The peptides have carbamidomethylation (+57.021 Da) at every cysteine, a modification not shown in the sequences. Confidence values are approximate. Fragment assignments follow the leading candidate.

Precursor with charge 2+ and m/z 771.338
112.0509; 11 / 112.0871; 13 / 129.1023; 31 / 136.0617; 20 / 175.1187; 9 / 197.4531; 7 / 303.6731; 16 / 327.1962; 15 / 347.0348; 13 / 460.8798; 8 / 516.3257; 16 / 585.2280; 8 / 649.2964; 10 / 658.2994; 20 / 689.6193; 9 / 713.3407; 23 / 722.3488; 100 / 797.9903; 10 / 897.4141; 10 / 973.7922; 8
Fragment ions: none made
Suggested sequence: unassigned
Measured neutral mass: 1540.661 Da

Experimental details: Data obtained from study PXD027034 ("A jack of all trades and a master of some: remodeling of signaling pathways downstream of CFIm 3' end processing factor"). Species sampled: Homo sapiens. The sample: material: cultured cells (cell line). Run on Q Exactive HF.